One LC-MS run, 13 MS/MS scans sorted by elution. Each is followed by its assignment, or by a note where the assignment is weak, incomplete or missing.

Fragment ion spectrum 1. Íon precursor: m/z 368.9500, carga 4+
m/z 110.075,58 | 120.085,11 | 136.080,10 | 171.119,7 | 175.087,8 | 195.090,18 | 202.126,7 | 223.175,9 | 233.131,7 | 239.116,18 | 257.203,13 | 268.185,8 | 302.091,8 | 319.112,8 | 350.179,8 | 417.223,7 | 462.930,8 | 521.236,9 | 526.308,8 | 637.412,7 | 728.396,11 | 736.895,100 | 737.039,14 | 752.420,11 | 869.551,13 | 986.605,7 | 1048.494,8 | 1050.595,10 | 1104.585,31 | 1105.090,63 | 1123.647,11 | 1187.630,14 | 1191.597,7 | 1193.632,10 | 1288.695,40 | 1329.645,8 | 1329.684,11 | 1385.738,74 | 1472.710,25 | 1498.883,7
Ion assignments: 1050.595 y9, 1187.630 y10, 1288.695 y11, 1385.738 y12
ID: SPTHGM[Oxidation]VIRKPYA
Assignment confidence: very likely, 90%
Modified residues: oxidation on M6
Theoretical neutral mass: 1471.7606 Da
Mass error: +7.0 ppm

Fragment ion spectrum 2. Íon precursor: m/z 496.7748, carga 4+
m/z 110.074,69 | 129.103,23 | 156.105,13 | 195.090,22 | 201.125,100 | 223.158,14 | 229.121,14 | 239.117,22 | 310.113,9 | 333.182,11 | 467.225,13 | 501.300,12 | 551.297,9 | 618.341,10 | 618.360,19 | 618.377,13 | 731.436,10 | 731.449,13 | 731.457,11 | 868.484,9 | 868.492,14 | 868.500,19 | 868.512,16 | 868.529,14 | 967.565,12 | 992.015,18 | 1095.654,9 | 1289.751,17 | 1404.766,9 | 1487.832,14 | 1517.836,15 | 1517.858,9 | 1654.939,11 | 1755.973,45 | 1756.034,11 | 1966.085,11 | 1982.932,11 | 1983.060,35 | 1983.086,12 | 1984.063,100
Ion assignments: 618.360 y5, 731.436 y6, 868.500 y7, 967.565 y8, 1095.654 y9, 1289.751 y11, 1404.766 y12, 1517.858 y13, 1654.939 y14, 1755.973 y15, 229.121 b2, 467.225 b4, 618.341 b16+++, 201.125 a2, 195.090 int. GH, 310.113 int. DGH, 110.074 Imm-H
ID: DITHLDGHKVHISRDKI
Assignment confidence: near certain, 99%
Modified residues: none
Theoretical neutral mass: 1983.0650 Da
Mass error: +2.6 ppm

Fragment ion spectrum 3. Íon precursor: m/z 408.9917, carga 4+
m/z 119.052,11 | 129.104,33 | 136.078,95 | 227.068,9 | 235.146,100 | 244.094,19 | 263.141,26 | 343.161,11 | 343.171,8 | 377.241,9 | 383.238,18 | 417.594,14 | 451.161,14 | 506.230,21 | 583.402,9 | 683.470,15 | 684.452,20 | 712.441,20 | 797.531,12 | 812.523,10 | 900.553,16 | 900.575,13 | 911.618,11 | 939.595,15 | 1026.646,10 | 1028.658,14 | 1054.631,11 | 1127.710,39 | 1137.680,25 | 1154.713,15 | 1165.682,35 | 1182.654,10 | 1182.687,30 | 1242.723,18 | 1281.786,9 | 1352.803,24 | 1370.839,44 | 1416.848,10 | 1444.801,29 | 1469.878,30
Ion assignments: 900.553 y9, 1028.658 y10, 1127.710 y11, 1469.878 y14, 263.141 b2, 506.230 b4, 1444.801 b13, 1352.803 y13-H2O, 235.146 a2, 244.094 int. QD, 343.161 int. VQD, 136.078 Imm-Y
ID: YVQDVKTGKVRAVIG
Assignment confidence: very likely, 90%
Modified residues: none
Theoretical neutral mass: 1631.9359 Da
Mass error: +1.1 ppm

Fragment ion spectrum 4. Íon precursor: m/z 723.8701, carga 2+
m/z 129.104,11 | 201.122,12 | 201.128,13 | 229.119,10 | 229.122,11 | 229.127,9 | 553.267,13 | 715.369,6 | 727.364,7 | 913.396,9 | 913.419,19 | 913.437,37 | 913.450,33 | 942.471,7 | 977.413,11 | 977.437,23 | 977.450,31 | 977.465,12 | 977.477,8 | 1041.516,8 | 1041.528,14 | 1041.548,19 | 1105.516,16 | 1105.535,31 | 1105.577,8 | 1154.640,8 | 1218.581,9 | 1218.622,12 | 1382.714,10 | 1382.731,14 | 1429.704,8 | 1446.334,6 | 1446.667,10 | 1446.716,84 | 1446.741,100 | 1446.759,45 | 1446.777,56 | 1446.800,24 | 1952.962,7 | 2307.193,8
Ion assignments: 977.437 y9, 1105.535 y10, 553.267 y10++, 1218.622 y11, 229.119 b2, 913.437 y9-CH4SO, 201.122 a2
ID: DIIKGEM[Oxidation]SRPGEV
Assignment confidence: very likely, 85%
Runners-up: DIIKGEMSRP[Oxidation]GEV (long shot, 5%)
The doubt is over which residue is modified.
Modified residues: oxidation on M7
Theoretical neutral mass: 1445.7184 Da
Mass error: +5.0 ppm

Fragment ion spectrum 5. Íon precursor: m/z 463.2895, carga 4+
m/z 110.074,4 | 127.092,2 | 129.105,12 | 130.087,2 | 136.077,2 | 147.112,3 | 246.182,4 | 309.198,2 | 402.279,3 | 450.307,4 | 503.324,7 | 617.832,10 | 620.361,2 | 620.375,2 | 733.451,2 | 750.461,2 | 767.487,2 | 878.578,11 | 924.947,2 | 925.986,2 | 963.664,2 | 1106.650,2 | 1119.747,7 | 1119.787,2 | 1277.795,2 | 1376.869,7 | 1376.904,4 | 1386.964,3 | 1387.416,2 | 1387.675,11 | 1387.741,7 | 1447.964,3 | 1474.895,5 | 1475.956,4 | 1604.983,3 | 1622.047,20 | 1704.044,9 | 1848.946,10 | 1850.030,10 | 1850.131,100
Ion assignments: 147.112 y1, 246.182 y2, 402.279 y4, 503.324 y5, 1622.047 y14, 1106.650 b9, 1604.983 b14, 1704.044 b15, 129.105 y1-H2O, 130.087 y1-NH3
ID: [Acetyl]-ADPRVRQIKIKTGVVK
Assignment confidence: very likely, 90%
Modified residues: acetylation on the N-terminus
Theoretical neutral mass: 1849.1262 Da
Mass error: +1.5 ppm

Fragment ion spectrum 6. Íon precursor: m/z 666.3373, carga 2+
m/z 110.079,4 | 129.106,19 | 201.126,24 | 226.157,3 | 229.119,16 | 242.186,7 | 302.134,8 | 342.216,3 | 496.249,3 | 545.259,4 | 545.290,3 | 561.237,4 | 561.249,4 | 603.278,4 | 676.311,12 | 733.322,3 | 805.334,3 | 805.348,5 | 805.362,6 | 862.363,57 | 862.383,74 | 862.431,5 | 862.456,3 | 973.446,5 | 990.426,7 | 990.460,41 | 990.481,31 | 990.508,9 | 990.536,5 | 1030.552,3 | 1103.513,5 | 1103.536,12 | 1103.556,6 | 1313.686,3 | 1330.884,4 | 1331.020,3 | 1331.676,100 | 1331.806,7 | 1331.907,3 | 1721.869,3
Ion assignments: 302.134 y3, 545.259 y5, 676.311 y6, 805.348 y7, 862.363 y8, 990.460 y9, 1103.556 y10, 229.119 b2, 1030.552 b9, 973.446 y9-NH3, 201.126 a2
ID: DIIKGEMSRPGE
Assignment confidence: near certain, 99%
Modified residues: none
Theoretical neutral mass: 1330.6551 Da
Mass error: +3.7 ppm

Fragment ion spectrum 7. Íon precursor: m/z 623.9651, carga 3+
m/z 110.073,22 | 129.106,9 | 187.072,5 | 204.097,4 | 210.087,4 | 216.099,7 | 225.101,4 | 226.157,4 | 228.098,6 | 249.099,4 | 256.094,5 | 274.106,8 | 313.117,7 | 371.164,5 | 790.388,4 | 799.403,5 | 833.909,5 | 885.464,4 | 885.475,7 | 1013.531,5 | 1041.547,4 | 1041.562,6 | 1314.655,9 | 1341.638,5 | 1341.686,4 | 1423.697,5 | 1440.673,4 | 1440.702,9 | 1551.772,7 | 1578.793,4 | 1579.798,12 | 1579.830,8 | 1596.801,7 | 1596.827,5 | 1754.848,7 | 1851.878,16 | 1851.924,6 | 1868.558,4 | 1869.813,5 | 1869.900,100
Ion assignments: 204.097 y2, 1341.638 y11, 1440.702 y12, 1596.801 y14, 1754.848 y16, 274.106 b3, 1314.655 b12, 1579.798 b14, 790.388 b14++, 833.909 b15++, 187.072 y2-NH3, 1423.697 y12-NH3, 1578.793 y14-H2O, 256.094 b3-H2O, 313.117 b4-H2O, 1551.772 a14, 1869.900 parent, 216.099 int. GTG, 110.073 Imm-H
ID: DGTGVVKRWAEDQHSQG
Assignment confidence: very likely, 90%
Modified residues: none
Theoretical neutral mass: 1868.8765 Da
Mass error: -1.6 ppm

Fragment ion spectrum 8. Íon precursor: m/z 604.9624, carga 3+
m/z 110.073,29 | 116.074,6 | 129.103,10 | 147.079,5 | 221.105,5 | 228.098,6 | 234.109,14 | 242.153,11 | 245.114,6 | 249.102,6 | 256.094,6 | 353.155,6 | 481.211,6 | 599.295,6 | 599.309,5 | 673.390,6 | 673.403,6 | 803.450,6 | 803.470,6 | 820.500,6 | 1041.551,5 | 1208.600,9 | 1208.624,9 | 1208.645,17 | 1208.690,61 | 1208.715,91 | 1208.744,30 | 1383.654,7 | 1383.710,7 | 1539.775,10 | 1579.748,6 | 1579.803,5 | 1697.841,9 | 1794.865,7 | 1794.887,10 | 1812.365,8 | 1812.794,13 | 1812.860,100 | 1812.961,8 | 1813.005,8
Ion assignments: 147.079 y1, 234.109 y2, 1383.654 y11, 1539.775 y13, 1697.841 y15, 1579.748 b14, 353.155 y3-H2O, 481.211 y4-H2O, 256.094 b3-H2O, 599.295 parent-NH3+++, 1812.860 parent, 110.073 Imm-H
ID: DGTGVVKRWAEDQHSQ
Assignment confidence: very likely, 90%
Modified residues: none
Theoretical neutral mass: 1811.8551 Da
Mass error: +5.7 ppm

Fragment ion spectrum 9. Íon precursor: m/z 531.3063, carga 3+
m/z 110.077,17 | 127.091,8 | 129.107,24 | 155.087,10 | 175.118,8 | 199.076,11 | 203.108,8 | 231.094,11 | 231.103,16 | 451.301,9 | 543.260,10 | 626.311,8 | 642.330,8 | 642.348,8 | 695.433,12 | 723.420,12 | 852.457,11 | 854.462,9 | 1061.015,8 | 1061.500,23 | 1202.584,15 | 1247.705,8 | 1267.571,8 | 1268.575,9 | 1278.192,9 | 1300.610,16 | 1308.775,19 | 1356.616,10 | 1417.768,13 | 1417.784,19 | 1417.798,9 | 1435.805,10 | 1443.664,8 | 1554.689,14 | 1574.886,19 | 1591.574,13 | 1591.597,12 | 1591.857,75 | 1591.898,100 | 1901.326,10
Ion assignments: 175.118 y1, 1308.775 y11, 723.420 b7, 1417.798 b13, 543.260 y4-NH3, 642.330 y5-NH3, 852.457 y7-NH3, 1591.898 parent
ID: GPEIRAVPLVNRDR
Assignment confidence: toss-up, 60%
Runners-up: another sequence or form (toss-up, 40%)

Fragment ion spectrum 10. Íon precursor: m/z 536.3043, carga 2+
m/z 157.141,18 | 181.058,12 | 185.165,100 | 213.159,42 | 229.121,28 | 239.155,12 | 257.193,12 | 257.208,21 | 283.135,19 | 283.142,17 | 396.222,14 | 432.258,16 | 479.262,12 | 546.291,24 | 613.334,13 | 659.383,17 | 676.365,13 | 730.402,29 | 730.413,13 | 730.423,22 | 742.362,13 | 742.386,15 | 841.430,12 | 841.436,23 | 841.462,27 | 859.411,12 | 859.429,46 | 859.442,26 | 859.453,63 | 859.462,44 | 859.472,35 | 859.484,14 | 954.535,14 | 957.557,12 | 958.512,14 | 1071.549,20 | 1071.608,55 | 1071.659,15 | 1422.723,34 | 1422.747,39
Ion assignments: 546.291 y5, 659.383 y6, 730.413 y7, 859.453 y8, 958.512 y9, 213.159 b2, 954.535 b9, 229.121 y2-H2O, 841.436 y8-H2O, 185.165 a2, 1071.608 parent
ID: IVEALNGKEV
Assignment confidence: near certain, 99%
Modified residues: none
Theoretical neutral mass: 1070.5972 Da
Mass error: -2.9 ppm

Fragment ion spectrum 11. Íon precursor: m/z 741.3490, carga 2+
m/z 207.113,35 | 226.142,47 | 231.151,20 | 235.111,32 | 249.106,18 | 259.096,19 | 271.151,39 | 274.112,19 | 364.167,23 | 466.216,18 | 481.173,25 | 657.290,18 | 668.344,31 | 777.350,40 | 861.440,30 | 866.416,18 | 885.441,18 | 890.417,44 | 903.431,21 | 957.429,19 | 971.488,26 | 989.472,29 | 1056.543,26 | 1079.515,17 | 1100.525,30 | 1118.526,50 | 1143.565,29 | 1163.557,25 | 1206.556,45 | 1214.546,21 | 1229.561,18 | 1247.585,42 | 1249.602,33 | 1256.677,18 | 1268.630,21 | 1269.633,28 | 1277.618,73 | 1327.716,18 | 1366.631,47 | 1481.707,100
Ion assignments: 777.350 y7, 890.417 y8, 989.472 y9, 1118.526 y10, 1247.585 y11, 235.111 b2, 861.440 b7, 1206.556 b10, 1277.618 b11, 971.488 y9-H2O, 1100.525 y10-H2O, 1229.561 y11-H2O, 207.113 a2, 1249.602 a11
ID: AYEEVIREESAAD
Assignment confidence: near certain, 98%
Modified residues: none
Theoretical neutral mass: 1480.6682 Da
Mass error: +10.3 ppm

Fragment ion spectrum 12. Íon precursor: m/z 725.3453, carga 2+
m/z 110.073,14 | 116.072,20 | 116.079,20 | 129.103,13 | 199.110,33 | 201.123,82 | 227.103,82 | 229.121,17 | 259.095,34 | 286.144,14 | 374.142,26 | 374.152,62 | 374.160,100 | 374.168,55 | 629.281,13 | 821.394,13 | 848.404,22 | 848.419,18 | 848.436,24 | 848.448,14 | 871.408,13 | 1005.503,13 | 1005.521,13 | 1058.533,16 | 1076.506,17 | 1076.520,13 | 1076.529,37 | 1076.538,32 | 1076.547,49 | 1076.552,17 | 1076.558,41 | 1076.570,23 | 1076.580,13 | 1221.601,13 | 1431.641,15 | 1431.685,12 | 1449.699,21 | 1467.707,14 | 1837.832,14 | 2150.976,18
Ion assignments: 374.152 y3, 821.394 y7, 229.121 b2, 286.144 b3, 629.281 b7, 1005.503 b10, 1076.538 b11, 259.095 y2-H2O, 1058.533 b11-H2O, 201.123 a2
ID: DIGGGQTKTFAPEE
Assignment confidence: very likely, 90%
Modified residues: none
Theoretical neutral mass: 1448.6783 Da
Mass error: -1.6 ppm

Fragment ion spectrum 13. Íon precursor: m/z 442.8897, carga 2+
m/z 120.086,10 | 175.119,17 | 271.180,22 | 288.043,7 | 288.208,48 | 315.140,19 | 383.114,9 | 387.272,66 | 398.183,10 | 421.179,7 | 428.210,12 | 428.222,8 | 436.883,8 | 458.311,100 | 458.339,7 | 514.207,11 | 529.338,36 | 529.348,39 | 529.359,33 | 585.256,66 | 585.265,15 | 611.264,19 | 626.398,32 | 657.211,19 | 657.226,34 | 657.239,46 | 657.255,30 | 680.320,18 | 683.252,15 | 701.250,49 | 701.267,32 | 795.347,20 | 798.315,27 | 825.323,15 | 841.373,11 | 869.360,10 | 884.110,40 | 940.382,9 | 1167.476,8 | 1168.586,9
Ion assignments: none
ID: none found

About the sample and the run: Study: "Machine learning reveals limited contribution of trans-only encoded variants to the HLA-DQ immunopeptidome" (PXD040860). Species sampled: Homo sapiens. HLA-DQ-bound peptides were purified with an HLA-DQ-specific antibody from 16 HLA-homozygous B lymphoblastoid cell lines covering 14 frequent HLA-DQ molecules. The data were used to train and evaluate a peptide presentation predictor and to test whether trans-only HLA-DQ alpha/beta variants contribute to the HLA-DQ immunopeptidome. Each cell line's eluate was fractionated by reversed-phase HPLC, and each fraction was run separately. Recorded for this sample: run type: fraction series; strain: IHW09100; material: HLA-homozygous B lymphoblastoid cells; medium: RPMI with 15% fetal bovine serum and sodium pyruvate; extract: HLA-DQ-bound peptides (SPVL3 antibody affinity eluate); fraction: RP-HPLC fraction 18. The analysis was done without digesting the sample with a protease. Note that the instrument was TripleTOF 5600.